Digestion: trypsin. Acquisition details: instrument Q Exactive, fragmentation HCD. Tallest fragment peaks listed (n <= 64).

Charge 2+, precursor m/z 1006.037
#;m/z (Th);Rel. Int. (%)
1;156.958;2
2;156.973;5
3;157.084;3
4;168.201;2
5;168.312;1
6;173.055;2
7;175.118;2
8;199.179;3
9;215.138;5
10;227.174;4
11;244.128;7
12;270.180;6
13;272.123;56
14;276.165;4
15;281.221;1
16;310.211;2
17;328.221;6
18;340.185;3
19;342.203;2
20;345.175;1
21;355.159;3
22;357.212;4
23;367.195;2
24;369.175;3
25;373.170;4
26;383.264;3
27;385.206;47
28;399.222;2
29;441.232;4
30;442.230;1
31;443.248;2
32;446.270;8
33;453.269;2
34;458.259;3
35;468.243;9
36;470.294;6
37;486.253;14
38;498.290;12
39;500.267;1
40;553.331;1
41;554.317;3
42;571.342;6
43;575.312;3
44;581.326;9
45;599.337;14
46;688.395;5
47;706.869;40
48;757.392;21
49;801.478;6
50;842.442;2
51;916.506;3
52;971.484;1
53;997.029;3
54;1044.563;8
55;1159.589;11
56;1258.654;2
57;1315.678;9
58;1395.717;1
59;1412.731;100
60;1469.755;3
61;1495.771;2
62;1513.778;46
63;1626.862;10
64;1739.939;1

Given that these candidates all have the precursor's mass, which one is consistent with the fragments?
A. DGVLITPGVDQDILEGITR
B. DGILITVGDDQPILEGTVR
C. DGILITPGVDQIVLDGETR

Answer: A (DGVLITPGVDQDILEGITR). Match counts for b and y ions: 22 for A, 3 for B and 4 for C.

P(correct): 0.99
Explained peaks:
mz,ion
175.118,y(1)
276.165,y(2)
446.270,y(4)
575.312,y(5)
688.395,y(6)
801.478,y(7)
916.506,y(8)
1044.563,y(9)
1159.589,y(10)
1258.654,y(11)
1315.678,y(12)
1412.731,y(13)
706.869,y(13)^2+
1513.778,y(14)
757.392,y(14)^2+
1626.862,y(15)
1739.939,y(16)
173.055,b(2)
272.123,b(3)
385.206,b(4)
498.290,b(5)
599.337,b(6)
1495.771,y(14)-H2O
367.195,b(4)-H2O
581.326,b(6)-H2O
244.128,a(3)
357.212,a(4)
470.294,a(5)
571.342,a(6)
997.029,p-H2O^2+
199.179,int(LI-CO)
215.138,int(IT)
227.174,int(LI)
270.180,int(GVL)
310.211,int(LIT-H2O)
328.221,int(LIT)
342.203,int(DIL)
369.175,int(PGVD)
383.264,int(GVLI)